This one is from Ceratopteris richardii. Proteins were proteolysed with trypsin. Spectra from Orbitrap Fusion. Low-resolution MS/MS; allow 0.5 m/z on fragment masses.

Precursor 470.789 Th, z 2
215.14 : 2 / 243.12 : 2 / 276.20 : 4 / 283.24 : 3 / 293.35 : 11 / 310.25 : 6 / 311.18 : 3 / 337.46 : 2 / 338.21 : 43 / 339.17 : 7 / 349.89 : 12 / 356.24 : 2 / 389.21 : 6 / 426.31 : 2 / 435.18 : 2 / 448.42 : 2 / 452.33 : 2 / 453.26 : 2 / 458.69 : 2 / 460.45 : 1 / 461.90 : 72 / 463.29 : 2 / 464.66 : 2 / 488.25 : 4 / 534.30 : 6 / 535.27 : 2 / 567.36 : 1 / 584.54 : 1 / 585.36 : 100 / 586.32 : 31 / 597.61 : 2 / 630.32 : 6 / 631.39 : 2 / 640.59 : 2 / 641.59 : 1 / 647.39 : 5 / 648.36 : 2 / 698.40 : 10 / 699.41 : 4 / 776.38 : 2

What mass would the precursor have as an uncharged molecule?
939.563 Da, obtained as 2 × (m/z − 1.00728).

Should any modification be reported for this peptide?
Negative.

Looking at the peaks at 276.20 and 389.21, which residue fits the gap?
The gap equals 113.01 and corresponds to leucine or isoleucine (L/I), which has a residue mass of 113.08.

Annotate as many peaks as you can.
215.14,a2
243.12,b2
276.20,y2
293.35,y5^2+
338.21,b3-H2O
349.89,y6^2+
389.21,y3
453.26,b4
461.90,precursor-H2O^2+
488.25,y4
534.30,b5-H2O
535.27,b5-H2O isotope
585.36,y5
586.32,y5 isotope
647.39,b6-H2O
648.36,b6-H2O isotope
698.40,y6
699.41,y6 isotope
776.38,b7-H2O

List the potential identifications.
EILPVLEK (prob. 99%)

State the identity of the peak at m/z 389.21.
At m/z 389.21: y3, corresponding to the last 3 residues (LEK), charge 1+.

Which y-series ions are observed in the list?
y2, y3, y4, y5 and y6.

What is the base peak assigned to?
The ion observed at m/z 585.36 is y5. It represents the last 5 residues (PVLEK), charge 1+.

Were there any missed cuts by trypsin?
Count: 0.